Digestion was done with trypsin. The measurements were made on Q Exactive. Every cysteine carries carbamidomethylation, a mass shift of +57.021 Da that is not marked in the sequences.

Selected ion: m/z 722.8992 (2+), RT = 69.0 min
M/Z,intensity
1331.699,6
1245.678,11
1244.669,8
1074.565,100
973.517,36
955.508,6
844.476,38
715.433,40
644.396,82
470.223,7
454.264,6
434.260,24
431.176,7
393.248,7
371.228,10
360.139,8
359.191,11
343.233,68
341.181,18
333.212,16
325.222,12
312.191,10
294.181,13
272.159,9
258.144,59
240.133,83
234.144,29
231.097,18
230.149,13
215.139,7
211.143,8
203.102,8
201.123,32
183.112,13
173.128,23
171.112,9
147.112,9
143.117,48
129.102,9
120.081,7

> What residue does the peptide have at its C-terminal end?
Residue: lysine (K).

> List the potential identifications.
LSGITEEAPLTVSK [high, 99%]

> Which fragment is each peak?
129.102  y1-H2O
143.117  int GI-CO
147.112  y1
171.112  int GI
173.128  a2
183.112  b2-H2O
201.123  b2
203.102  int TE-CO
211.143  int PL
215.139  int IT
230.149  a3
231.097  int TE
234.144  y2
240.133  b3-H2O
258.144  b3
272.159  int GIT
294.181  int PLT-H2O
312.191  int PLT
333.212  y3
343.233  a4
359.191  int SGIT
360.139  int TEE
371.228  b4
431.176  int TEEA
434.260  y4
454.264  b5-H2O
644.396  y6
715.433  y7
844.476  y8
955.508  y9-H2O
973.517  y9
1074.565  y10
1244.669  y12
1245.678  y12 isotope
1331.699  y13

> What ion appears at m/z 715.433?
m/z 715.433 is y7: the last 7 residues (APLTVSK), charge 1+.

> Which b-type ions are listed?
b2, b3 and b4.

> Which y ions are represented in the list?
y1, y2, y3, y4, y6, y7, y8, y9, y10, y12 and y13.

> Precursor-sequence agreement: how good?
Calculated m/z: 722.8983; error: +1.2 ppm.